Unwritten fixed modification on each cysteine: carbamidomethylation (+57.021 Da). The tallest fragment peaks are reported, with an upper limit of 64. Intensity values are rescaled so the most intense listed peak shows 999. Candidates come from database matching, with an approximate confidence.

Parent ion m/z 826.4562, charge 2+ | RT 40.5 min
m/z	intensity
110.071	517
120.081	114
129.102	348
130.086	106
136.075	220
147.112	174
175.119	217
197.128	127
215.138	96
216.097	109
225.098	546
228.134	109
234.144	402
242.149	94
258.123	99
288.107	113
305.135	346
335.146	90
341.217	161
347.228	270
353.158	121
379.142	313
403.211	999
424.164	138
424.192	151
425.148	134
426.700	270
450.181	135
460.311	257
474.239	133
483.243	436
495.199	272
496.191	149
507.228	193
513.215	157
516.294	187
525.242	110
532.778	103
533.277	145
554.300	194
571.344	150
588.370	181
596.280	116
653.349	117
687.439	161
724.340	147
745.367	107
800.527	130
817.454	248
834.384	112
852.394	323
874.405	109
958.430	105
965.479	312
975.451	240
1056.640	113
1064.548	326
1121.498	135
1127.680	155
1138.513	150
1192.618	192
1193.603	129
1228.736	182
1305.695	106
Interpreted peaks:
147.11: y1+ +K
234.14: y2+ +S
347.23: y3+ +L
460.31: y4+ +L
588.37: y5+ +Q
687.44: y6+ +V
800.53: y7+ +L
1056.64: y9+ +QQ
1127.68: y10+ +A
1228.74: y11+ +T
225.10: b2+ +HS
353.16: b3+ +Q
424.19: b4+ +A
525.24: b5+ +T
596.28: b6+ +A
724.34: b7+ +Q
852.39: b8+ +Q
426.70: b8++
965.48: b9+ +L
483.24: b9++
1064.55: b10+ +V
532.78: b10++
1192.62: b11+ +Q
1305.70: b12+ +L
653.35: b12++
129.10: y1-H2O+
130.09: y1-NH3+
571.34: y5-NH3+
335.15: b3-H2O+
507.23: b5-H2O+
834.38: b8-H2O+
474.24: b9-H2O++
817.45: p-H2O++
216.10: int. SQ
228.13: int. VQ
242.15: int. QL
341.22: int. QLV
110.07: Imm-H
Likeliest peptide: HSQATAQQLVQLLSK (confident)
Elemental formula: C71H122N22O23
Precursor mass error: -4.5 ppm
Intensity explained: 60%
Measured neutral mass: 1650.898 Da
Stretches of unproven order: H1-S2

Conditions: Source species: Homo sapiens. The peptides result from digestion with trypsin. The fragmentation method was HCD.